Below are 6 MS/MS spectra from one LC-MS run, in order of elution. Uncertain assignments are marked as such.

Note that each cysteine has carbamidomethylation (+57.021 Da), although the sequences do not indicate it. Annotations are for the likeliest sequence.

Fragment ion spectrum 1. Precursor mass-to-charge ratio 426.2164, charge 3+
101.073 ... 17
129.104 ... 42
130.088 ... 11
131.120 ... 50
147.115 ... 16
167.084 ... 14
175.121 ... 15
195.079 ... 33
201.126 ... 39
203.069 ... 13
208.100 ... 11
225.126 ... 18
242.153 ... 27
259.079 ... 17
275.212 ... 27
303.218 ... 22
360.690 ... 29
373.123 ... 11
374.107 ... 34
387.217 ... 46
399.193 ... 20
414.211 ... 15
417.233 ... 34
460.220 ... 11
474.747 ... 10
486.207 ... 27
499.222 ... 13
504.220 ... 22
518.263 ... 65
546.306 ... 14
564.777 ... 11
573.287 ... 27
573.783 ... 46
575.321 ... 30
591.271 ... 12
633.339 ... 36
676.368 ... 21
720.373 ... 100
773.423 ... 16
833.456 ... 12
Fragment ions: y1 +K 147.115, y2 +K 275.212, y5 +GQD 575.321, y6 +T 676.368, y7 +P 773.423, y7^2 387.217, b4 504.220, y1-18 129.104, y1-17 130.088, b2-17 259.079, b3-18 373.123, b3-17 374.107, b4-18 486.207, a1 101.073, int(PTGQD) 499.222
ID: QM[+15.9949]DLPTGQDKK
P(correct): 99%
Not ruled out: none found

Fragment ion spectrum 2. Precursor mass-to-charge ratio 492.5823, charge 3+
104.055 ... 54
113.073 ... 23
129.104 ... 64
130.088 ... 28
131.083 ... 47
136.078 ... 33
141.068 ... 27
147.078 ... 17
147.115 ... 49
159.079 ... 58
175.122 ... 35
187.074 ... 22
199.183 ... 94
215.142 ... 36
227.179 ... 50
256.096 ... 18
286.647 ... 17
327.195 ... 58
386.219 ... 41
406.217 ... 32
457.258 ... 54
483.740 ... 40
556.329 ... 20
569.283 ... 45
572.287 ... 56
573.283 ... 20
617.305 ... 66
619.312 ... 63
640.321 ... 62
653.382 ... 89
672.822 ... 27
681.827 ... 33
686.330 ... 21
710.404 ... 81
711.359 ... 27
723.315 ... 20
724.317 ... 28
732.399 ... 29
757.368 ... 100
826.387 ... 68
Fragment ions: y1 +R 175.122, y10^2 617.305, y11^2 +E 681.827, y11-18^2 672.822, a2 215.142, immonium Y 136.078
ID: IEGETDHDYLKR
P(correct): 70%
Not ruled out: none found

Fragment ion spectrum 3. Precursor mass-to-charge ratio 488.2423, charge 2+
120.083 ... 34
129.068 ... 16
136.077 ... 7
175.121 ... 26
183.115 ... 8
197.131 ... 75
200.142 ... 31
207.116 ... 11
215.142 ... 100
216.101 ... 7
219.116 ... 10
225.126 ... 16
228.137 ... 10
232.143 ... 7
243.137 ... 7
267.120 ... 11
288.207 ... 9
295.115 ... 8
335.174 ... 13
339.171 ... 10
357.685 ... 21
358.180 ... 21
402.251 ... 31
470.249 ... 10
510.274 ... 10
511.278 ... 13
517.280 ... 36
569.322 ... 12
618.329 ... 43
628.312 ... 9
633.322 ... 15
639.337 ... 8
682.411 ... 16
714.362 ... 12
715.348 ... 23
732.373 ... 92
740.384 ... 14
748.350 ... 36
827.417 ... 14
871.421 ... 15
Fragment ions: y1 +R 175.121, y2 +G 232.143, y5 +CQL 633.322, y6 +D 748.350, b2 +NL 228.137, a2 200.142
ID: NLDCQLGR
P(correct): 90%
Not ruled out: none found

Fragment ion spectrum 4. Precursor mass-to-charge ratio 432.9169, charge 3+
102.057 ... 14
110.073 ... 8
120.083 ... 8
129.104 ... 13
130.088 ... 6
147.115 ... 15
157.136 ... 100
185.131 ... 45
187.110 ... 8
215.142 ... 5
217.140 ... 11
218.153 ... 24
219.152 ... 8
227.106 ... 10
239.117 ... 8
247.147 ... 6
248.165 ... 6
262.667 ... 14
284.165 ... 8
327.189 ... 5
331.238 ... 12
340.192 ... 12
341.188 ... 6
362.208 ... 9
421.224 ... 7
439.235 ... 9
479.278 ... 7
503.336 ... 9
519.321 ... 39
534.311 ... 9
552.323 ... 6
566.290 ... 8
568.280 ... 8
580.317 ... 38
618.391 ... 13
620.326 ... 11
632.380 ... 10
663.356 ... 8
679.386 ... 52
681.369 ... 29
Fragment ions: y1 +K 147.115, y4 +TVR 503.336, y5 +E 632.380, y8^2 +PEV 479.278, b2 +PE 227.106, b3 +L 340.192, b5 +PE 566.290, y1-18 129.104, y1-17 130.088, immonium E 102.057
ID: PELPEVETVRK
P(correct): 90%
Not ruled out: none found
Probably co-isolated: LTHSIEVSTIAK/3 at m/z 433.59, with b2 215.142, y2 218.153, y3 331.238, b4 439.235, y5 519.321, b5 552.323, y6 618.391, b6 681.369

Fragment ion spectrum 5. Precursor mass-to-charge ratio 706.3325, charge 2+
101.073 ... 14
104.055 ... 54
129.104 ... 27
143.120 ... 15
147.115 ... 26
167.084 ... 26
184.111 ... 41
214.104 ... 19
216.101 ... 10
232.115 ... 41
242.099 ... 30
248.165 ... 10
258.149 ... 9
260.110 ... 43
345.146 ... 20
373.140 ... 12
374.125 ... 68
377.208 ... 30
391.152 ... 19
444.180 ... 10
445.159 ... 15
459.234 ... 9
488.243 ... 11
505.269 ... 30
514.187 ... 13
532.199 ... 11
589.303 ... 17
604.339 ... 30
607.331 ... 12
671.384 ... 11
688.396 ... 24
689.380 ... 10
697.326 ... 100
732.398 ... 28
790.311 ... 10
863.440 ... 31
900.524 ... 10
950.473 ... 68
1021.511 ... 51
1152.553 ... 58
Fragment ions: y1 +K 147.115, y3 +TE 377.208, y4 +Q 505.269, y5 +V 604.339, y6 +Q 732.398, y7 +M 863.440, y8 +S 950.473, y9 +A 1021.511, y10 +M 1152.553, b2 +QM 260.110, b3 +M 391.152, y1-18 129.104, y2-18 258.149, y4-17 488.243, b2-18 242.099, b3-18 373.140, b3-17 374.125, b4-18 444.180, b4-17 445.159, b5-17 532.199, b7-18 790.311, a1 101.073, a2 232.115, parent-18^2 697.326, immonium M 104.055
ID: QMMASMQVQTEK
P(correct): 99%
Not ruled out: none found

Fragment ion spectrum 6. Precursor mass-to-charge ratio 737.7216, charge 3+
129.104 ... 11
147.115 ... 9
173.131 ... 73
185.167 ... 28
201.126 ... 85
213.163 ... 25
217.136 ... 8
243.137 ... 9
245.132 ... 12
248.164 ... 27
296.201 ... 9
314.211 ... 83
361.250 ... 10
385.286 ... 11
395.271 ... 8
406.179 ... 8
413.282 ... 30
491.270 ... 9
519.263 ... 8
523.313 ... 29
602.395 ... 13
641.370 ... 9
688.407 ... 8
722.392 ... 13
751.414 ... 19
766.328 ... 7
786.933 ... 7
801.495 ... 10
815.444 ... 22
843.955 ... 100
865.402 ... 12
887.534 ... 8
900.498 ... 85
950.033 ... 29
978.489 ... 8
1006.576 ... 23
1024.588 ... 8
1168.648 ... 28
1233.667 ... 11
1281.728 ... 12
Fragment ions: y6 722.392, y11 1233.667, b7 766.328, b8 +V 865.402, b9 +L 978.489, y2-17 245.132
ID: HDDMPIGVLPVDSIYTPVSR
P(correct): 90%
Not ruled out: none found

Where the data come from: Conditions of this sample: material: bacterial cells; medium: meat simulation medium; time: exponential growth phase. Protein cleavage by trypsin. Run on Q Exactive HF-X, fragmented with HCD.